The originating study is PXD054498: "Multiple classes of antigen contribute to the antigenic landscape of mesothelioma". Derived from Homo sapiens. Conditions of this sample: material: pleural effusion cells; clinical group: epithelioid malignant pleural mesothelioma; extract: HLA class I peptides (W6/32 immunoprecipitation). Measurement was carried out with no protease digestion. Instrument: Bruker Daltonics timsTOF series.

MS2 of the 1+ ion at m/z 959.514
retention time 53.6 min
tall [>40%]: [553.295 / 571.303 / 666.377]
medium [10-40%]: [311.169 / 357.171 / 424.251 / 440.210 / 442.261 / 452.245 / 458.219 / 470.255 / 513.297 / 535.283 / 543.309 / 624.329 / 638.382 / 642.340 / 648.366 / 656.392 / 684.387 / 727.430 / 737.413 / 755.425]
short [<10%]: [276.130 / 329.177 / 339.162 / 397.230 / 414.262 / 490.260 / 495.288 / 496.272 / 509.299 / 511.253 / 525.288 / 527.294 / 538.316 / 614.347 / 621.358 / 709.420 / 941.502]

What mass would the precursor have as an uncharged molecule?
The m/z less the proton mass (1.00728), all multiplied by 1, is 958.507 Da.

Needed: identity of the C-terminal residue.
W, tryptophan.

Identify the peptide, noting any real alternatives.
EIGGITIAW
Reliability: firm
Other possibilities: none

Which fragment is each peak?
276.130 y2+, 329.177 a4+, 339.162 b4-H2O+, 357.171 b4+, 442.261 a5+, 452.245 b5-H2O+, 470.255 b5+, 490.260 y4+, 543.309 a6+, 553.295 b6-H2O+, 571.303 b6+, 642.340 y6-H2O+, 656.392 a7+, 666.377 b7-H2O+, 684.387 b7+, 727.430 a8+, 737.413 b8-H2O+, 755.425 b8+, 941.502 p-H2O+

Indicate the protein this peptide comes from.
Signal transducer and activator of transcription 5A (STAT5A, P42229), residues 623 to 631; it is shared, with other genes numbering 1.